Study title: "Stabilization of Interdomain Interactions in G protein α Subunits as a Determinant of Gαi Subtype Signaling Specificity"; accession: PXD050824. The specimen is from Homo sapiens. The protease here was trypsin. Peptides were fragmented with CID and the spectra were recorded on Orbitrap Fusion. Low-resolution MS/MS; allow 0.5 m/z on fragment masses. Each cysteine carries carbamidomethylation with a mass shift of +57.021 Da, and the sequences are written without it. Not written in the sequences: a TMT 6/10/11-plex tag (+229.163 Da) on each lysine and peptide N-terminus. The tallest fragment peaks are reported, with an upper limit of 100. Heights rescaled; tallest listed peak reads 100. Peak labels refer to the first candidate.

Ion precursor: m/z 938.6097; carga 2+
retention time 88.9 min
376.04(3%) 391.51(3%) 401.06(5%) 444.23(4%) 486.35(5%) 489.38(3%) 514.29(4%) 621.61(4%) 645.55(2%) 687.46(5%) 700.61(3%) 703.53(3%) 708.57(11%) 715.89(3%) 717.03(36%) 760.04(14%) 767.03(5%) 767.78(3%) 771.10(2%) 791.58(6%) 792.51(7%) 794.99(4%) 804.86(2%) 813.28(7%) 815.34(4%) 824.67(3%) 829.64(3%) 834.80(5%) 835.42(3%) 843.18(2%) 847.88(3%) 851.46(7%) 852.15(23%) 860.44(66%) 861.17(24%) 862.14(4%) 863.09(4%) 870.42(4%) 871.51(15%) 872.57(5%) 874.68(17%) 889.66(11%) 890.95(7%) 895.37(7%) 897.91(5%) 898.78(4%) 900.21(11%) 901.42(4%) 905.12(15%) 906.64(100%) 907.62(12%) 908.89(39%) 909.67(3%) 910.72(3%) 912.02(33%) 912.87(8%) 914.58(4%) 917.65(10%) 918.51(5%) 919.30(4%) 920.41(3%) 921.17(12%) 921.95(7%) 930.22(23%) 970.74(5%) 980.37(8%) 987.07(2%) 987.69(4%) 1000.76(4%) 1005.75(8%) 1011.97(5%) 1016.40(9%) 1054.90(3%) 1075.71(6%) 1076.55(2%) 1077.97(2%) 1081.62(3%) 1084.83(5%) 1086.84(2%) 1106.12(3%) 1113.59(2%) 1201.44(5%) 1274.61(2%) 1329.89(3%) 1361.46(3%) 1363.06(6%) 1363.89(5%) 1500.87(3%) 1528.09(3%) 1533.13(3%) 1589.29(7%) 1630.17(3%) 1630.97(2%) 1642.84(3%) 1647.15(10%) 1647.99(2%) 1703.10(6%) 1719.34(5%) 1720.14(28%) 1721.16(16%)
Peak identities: y3+ +KIR 645.55; y4+ +F 792.51; y5+ +N 906.64; y6+ +V 1005.75; y7+ +K 1363.06; y9+ +GI 1533.13; b3+ +NGI 514.29; b4+ +K 871.51; b5+ +V 970.74; b6+ +N 1084.83; y5-NH3+ 889.66; a3+ 486.35; b4+ isotope 872.57; y5+ isotope 907.62; y7+ isotope 1363.89
ID: NGIKVNFKIR
Est. probability: 99%
Lower-ranked matches: nothing close
Modifications: only the fixed ones | Calculated mass: 1875.2027 Da | Error: +1.2 ppm | Share of listed intensity explained: 23% | Backbone bonds with an ion: 6 of 9 | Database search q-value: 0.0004 | Measured neutral mass: 1875.205 Da | Order not fixed by the main ion series: G2-I3, K8-R10